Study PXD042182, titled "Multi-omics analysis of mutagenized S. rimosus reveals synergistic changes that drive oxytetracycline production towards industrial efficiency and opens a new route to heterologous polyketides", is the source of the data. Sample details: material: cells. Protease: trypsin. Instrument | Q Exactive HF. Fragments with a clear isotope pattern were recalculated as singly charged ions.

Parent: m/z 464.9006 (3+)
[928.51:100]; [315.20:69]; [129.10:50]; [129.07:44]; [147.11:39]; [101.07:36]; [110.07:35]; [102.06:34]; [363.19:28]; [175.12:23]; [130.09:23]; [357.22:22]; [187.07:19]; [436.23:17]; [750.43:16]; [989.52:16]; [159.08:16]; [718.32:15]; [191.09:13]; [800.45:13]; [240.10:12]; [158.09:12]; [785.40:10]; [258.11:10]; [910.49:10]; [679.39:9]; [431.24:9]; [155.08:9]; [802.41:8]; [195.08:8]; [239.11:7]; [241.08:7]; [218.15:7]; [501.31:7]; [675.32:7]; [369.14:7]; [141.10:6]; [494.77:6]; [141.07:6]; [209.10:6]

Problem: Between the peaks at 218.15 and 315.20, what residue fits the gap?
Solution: Gap: 97.05 | Match: proline (P) | Residue mass: 97.05

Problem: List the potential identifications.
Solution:
1. AGEEQQAGHAVPAK (99%)

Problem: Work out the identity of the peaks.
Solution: a2 at 101.07, immonium E at 102.06, immonium H at 110.07, b2 at 129.07, y1-H2O at 129.10, y1-NH3 at 130.09, y1 at 147.11, int. GE-CO at 159.08, int. GE at 187.07, int. HA at 209.10, y2 at 218.15, b3-H2O at 240.10, b3 at 258.11, y3 at 315.20, b4-H2O at 369.14, y9-NH3 2+ at 431.24, y7 at 679.39, y8 at 750.43, y10-NH3 at 989.52

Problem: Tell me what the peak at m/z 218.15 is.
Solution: The identity of the m/z 218.15 peak is y2: the last 2 residues (AK), charge 1+.

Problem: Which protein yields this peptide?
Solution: DNA ligase (ligA, A0ABY3YZN0), residues 2 to 15.

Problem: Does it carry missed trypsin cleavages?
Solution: There are none.

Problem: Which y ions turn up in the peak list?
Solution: y1, y2, y3, y7 and y8.